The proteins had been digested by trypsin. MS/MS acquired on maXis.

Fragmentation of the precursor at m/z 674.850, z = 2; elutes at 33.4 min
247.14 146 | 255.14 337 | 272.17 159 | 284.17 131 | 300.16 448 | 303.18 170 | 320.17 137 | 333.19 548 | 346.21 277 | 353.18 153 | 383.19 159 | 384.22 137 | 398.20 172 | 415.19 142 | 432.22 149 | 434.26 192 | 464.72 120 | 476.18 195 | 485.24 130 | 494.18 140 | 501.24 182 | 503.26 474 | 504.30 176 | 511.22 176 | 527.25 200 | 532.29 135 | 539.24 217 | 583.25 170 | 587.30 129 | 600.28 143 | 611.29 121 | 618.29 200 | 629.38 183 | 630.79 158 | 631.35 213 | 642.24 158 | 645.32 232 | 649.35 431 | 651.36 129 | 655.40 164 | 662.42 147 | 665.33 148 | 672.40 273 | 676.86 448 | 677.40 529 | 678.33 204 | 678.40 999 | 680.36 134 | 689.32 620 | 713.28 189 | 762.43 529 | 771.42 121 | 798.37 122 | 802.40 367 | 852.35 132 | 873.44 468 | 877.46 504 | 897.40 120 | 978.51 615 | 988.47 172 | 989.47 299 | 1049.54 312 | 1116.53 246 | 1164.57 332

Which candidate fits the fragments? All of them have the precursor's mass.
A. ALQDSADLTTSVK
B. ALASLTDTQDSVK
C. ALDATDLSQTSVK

The answer is C. Ion types: b and y; matched: 2 for A, 1 for B and 8 for C.

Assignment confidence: 0.99
Matched peaks: b3 300.16 | b4-H2O 353.18 | y4 434.26 | y6-H2O 631.35 | y6 649.35 | y7 762.43 | y8 877.46 | y9 978.51 | y10 1049.54 | y11 1164.57